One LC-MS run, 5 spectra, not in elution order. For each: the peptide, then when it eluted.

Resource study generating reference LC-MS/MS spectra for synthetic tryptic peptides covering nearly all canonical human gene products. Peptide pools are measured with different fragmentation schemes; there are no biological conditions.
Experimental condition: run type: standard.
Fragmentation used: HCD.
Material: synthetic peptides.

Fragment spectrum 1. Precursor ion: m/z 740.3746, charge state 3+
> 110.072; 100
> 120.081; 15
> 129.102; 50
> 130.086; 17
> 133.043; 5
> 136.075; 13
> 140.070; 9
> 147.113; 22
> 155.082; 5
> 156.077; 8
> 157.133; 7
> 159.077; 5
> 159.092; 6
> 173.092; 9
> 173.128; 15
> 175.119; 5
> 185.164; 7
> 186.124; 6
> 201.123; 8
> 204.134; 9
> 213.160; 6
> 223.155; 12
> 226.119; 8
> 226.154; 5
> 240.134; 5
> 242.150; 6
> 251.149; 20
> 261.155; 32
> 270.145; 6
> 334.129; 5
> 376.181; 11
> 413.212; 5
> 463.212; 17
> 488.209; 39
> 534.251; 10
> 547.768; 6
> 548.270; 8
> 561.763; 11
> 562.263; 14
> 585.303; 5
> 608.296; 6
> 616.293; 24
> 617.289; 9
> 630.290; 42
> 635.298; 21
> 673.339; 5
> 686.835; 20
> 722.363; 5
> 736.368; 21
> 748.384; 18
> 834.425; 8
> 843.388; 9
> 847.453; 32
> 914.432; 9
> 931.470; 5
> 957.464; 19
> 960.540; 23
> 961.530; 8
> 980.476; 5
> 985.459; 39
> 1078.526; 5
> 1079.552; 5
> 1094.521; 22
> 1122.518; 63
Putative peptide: ALDREEEAAHHLVLTASDGGK [confident]
What each peak is: 110.072 is immonium H, 129.102 is y1-18, 130.086 is y1-17, 147.113 is y1, 155.082 is int. TA-18, 157.133 is a2, 159.077 is int. AS, 173.092 is int. TA, 185.164 is int. LV-28, 186.124 is y2-18, 204.134 is y2, 213.160 is int. LV, 223.155 is int. HL-28, 251.149 is int. HL, 261.155 is y3, 376.181 is y4, 463.212 is y5, 534.251 is y6, 561.763 is b10^2+, 562.263 is b10^2+ M+1, 585.303 is b5, 617.289 is y7-18, 630.290 is b11^2+, 635.298 is y7, 686.835 is b12^2+, 736.368 is b13^2+, 748.384 is y8, 834.425 is b15-18^2+, 843.388 is b7, 847.453 is y9, 914.432 is b8, 957.464 is a9, 960.540 is y10, 985.459 is b9, 1094.521 is a10, 1122.518 is b10
Retention time: 32.0 min

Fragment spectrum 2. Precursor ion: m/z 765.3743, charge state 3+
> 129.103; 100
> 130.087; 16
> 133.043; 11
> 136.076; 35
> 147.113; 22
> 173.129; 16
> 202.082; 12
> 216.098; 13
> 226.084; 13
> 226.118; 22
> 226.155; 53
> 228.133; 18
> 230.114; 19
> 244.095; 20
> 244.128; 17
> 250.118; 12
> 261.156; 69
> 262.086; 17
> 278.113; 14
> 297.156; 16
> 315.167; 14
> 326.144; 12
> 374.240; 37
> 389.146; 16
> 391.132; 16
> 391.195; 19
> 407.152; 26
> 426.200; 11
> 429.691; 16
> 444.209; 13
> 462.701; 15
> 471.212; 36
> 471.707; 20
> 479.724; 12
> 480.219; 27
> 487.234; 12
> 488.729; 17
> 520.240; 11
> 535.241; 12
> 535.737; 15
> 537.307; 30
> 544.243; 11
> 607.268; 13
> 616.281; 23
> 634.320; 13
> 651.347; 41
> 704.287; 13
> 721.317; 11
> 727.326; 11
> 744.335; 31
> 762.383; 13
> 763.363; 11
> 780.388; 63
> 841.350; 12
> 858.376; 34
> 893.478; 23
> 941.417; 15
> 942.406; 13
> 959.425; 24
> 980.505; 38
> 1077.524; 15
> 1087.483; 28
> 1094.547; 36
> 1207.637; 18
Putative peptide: PKTC[+57.0215]EQNTQLNSIENYLNK [confident]
What each peak is: 129.103 is y1-18, 130.087 is y1-17, 133.043 is immonium C(cam), 136.076 is immonium Y, 147.113 is y1, 202.082 is int. NS, 216.098 is int. NT, 226.084 is int. EN-18, 226.155 is b2, 228.133 is int. LN, 230.114 is int. TQ, 244.095 is int. EN, 244.128 is y2-17, 250.118 is int. NY-28, 261.156 is y2, 262.086 is int. TC[+57.0215], 278.113 is int. NY, 297.156 is int. LNS-18, 315.167 is int. LNS, 374.240 is y3, 391.195 is int. NYL, 429.691 is b7^2+, 444.209 is int. NSIE, 471.212 is b8-18^2+, 471.707 is b8-17^2+, 480.219 is b8^2+, 487.234 is b4, 520.240 is int. IENY, 535.241 is b9-18^2+, 535.737 is b9-17^2+, 537.307 is y4, 544.243 is b9^2+, 616.281 is b5, 634.320 is y5-17, 651.347 is y5, 744.335 is b6, 762.383 is y6-18, 763.363 is y6-17, 780.388 is y6, 841.350 is b7-17, 858.376 is b7, 893.478 is y7, 941.417 is b8-18, 942.406 is b8-17, 959.425 is b8, 980.505 is y8, 1077.524 is y9-17, 1087.483 is b9, 1094.547 is y9, 1207.637 is y10
Retention time: 38.2 min

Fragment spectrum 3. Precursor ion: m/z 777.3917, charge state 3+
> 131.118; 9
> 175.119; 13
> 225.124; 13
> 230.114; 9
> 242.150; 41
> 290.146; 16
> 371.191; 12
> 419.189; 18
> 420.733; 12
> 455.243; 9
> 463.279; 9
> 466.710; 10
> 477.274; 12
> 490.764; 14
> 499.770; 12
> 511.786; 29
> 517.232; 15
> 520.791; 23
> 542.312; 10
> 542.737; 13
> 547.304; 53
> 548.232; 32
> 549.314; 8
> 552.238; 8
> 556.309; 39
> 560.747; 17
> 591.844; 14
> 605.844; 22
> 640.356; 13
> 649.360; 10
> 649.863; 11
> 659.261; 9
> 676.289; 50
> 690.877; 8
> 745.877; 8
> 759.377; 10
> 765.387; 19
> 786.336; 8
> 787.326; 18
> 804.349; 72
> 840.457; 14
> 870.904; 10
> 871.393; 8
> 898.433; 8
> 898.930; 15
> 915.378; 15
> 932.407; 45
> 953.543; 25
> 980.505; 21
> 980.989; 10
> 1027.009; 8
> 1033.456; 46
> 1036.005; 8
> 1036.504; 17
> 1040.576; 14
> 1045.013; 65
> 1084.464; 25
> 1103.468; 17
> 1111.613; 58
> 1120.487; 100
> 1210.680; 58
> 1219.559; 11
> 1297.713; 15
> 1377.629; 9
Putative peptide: IQELERALSAVSTQQQEEDR [confident]
What each peak is: 175.119 is y1, 225.124 is b2-17, 230.114 is int. TQ, 242.150 is b2, 290.146 is y2, 371.191 is b3, 419.189 is y3, 420.733 is b7^2+, 466.710 is y7^2+, 477.274 is b8^2+, 511.786 is b9-18^2+, 517.232 is y8^2+, 520.791 is b9^2+, 547.304 is b10-18^2+, 548.232 is y4, 552.238 is y9-17^2+, 556.309 is b10^2+, 560.747 is y9^2+, 605.844 is b11^2+, 640.356 is b12-18^2+, 649.360 is b12^2+, 649.863 is b12^2+ M+1, 659.261 is y5-17, 676.289 is y5, 690.877 is b13-18^2+, 786.336 is y6-18, 787.326 is y6-17, 804.349 is y6, 840.457 is b7, 915.378 is y7-17, 932.407 is y7, 953.543 is b8, 1033.456 is y8, 1036.005 is y18-18^2+, 1036.504 is y18-17^2+, 1040.576 is b9, 1045.013 is y18^2+, 1103.468 is y9-17, 1111.613 is b10, 1120.487 is y9, 1210.680 is b11, 1219.559 is y10, 1297.713 is b12, 1377.629 is y12
Retention time: 37.7 min

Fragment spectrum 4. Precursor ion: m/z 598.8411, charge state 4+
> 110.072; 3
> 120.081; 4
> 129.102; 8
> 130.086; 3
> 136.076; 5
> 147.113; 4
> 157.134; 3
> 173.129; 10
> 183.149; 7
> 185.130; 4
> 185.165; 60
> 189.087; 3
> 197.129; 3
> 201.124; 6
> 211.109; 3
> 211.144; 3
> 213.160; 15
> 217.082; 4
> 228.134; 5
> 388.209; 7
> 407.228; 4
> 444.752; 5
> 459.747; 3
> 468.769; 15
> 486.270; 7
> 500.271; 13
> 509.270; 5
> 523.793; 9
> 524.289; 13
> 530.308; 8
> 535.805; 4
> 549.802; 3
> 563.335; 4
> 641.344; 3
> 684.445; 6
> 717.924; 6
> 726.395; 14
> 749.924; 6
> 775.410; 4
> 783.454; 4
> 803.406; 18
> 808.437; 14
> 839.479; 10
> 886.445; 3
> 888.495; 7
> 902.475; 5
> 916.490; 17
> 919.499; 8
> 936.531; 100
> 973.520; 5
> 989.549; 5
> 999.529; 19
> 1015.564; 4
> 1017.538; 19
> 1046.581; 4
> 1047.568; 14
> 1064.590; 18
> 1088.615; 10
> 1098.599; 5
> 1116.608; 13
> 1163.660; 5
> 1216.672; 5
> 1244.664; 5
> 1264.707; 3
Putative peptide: IVSEIRGPYLTVQPLYRPYK [confident]
What each peak is: 129.102 is y1-18, 130.086 is y1-17, 136.076 is immonium Y, 147.113 is y1, 173.129 is int. TV-28, 183.149 is int. PL-28, 185.165 is a2, 189.087 is int. SE-28, 201.124 is int. TV, 211.144 is int. PL, 213.160 is b2, 217.082 is int. SE, 228.134 is int. VQ, 407.228 is y3, 468.769 is y7^2+, 486.270 is int. SEIR, 524.289 is y8-17^2+, 530.308 is int. PLYR, 563.335 is y4, 726.395 is y5, 839.479 is y6, 919.499 is y7-17, 936.531 is y7, 1015.564 is b9, 1047.568 is y8-17, 1064.590 is y8, 1163.660 is y9, 1264.707 is y10
Retention time: 40.6 min

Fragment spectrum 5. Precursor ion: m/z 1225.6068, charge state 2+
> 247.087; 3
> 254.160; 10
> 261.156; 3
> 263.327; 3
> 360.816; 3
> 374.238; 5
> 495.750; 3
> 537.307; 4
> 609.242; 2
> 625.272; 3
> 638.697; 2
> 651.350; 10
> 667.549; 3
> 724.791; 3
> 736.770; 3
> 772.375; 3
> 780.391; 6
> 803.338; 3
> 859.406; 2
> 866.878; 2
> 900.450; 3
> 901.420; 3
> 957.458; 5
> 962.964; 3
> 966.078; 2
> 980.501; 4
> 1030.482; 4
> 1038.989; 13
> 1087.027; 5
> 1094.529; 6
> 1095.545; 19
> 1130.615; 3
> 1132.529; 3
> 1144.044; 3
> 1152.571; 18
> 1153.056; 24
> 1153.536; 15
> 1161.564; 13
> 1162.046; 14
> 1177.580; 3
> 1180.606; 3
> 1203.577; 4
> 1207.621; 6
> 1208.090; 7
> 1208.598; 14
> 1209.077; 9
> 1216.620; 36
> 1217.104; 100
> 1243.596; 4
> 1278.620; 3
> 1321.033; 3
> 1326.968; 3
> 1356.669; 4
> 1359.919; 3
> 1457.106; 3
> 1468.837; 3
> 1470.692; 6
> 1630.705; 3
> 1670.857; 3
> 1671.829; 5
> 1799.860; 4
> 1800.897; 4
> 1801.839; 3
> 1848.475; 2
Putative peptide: RPKTC[+57.0215]EQNTQLNSIENYLNK [confident]
What each peak is: 254.160 is b2, 261.156 is y2, 374.238 is y3, 537.307 is y4, 651.350 is y5, 772.375 is b6, 780.391 is y6, 900.450 is b7, 957.458 is b16^2+, 980.501 is y8, 1030.482 is b17-17^2+, 1038.989 is b17^2+, 1087.027 is b18-17^2+, 1094.529 is y9, 1095.545 is b18^2+, 1144.044 is b19-17^2+, 1152.571 is b19^2+, 1207.621 is y10, 1216.620 is prec-18^2+, 1217.104 is prec-17^2+, 1243.596 is b10, 1356.669 is b11, 1470.692 is b12, 1670.857 is b14, 1799.860 is b15
Retention time: 35.3 min